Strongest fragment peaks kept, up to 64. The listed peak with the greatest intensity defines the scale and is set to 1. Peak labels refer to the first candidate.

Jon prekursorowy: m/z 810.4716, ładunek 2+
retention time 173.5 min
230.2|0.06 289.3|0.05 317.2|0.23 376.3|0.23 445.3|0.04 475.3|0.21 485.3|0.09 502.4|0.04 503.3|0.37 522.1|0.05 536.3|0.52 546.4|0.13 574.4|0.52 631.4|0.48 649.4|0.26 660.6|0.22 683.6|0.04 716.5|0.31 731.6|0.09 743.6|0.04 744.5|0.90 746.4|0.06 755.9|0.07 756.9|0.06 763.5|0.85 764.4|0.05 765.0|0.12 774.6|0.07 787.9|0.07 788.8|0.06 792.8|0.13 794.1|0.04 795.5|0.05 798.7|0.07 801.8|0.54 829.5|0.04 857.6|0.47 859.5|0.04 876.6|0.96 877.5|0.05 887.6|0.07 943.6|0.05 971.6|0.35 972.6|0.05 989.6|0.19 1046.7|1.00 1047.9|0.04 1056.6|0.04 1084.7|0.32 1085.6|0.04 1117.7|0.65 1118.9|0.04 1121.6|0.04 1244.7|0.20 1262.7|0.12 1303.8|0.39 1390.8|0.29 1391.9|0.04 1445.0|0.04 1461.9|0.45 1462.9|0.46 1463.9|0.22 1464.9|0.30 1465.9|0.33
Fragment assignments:
1046.7  y7
876.6  y5
744.5  b5
763.5  y4
1117.7  y8
801.8  p-H2O 2+
574.4  b3
536.3  y2
631.4  b4
857.6  b6
1303.8  y9
503.3  b2
971.6  b7
1084.7  b8
649.4  y3
317.2  b1
376.3  y1
475.3  a2
1244.7  b9
989.6  y6
546.4  a3
485.3  b2-H2O
746.4  y4-NH3
877.5  y5 iso1
943.6  a7
289.3  a1
764.4  y4 iso1
1085.6  b8 iso1
829.5  a6
1118.9  y8 iso1
1056.6  a8
859.5  y5-NH3
1047.9  y7 iso1
Ranking:
1. [+229.1629]-SWAGIINLC[+57.0215]K[+229.1629]	99%
Calculated mass: 1618.9271 Da
Error: +1.0 ppm
Backbone bonds with an ion: 9 of 9
From protein: Rapamycin-insensitive companion of mTOR (RICTOR, Q6R327)
Taxon: Homo sapiens
Neutral mass: 1618.929 Da
Order not shown by the fragments: none

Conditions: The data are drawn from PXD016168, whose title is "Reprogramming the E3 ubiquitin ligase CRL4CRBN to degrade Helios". organism=Homo sapiens. Recorded for this sample: run type: fraction series; strain: Jurkat; material: cells; health: T-cell acute lymphoblastic leukemia cell line; time: 4 hours; tmt channels: vehicle (DMSO) x3, ALV1 1 µM, ALV2 1 µM; fraction: 16. Enzyme used for proteolysis: trypsin. Measured on Orbitrap Fusion Lumos (CID). Expect fragment mass errors of up to 0.5 m/z.